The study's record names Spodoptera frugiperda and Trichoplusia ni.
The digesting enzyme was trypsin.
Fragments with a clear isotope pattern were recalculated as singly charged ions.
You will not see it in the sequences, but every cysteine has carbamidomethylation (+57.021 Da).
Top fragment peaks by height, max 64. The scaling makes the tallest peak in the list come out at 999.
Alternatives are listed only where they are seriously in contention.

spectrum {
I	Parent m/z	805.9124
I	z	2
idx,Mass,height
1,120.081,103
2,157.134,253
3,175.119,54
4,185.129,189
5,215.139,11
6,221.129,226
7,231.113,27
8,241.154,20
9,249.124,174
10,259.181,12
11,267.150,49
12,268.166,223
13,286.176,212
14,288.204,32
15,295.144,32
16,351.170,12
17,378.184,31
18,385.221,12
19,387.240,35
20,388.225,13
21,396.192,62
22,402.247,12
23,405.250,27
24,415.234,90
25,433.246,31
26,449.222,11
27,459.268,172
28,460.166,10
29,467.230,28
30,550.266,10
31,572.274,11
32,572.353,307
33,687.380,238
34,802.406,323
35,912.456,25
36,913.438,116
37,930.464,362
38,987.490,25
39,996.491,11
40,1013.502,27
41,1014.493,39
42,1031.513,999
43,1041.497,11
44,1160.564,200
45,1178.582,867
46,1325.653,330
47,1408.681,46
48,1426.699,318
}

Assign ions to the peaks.
y1 +R at 175.12; y2 +L at 288.20; y3 +N at 402.25; y4 +G at 459.27; y5 +I at 572.35; y6 +D at 687.38; y7 +D at 802.41; y8 +Q at 930.46; y9 +T at 1031.51; y10 +F at 1178.58; y11 +F at 1325.65; y12 +T at 1426.70; b2 +AI at 185.13; b3 +T at 286.18; b4 +F at 433.25; y3-NH3 at 385.22; y8-H2O at 912.46; y8-NH3 at 913.44; y9-H2O at 1013.50; y9-NH3 at 1014.49; y10-H2O at 1160.56; y12-H2O at 1408.68; b3-H2O at 268.17; b4-H2O at 415.23; a2 at 157.13; a4 at 405.25; int(IT) at 215.14; int(TF-CO) at 221.13; int(TF-H2O) at 231.11; int(TF) at 249.12; int(FF-CO) at 267.15; int(FF) at 295.14; int(TFF-H2O) at 378.18; int(TFF) at 396.19; int(TQDD) at 460.17; F immonium at 120.08

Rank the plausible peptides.
* AITFFTQDDIGNLR | near certain

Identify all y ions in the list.
y1, y2, y3, y4, y5, y6, y7, y8, y9, y10, y11 and y12.

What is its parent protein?
Probable ATP-dependent RNA helicase DDX52 (LOC113501635, A0A7E5WD11, Trichoplusia ni), residues 480 to 493.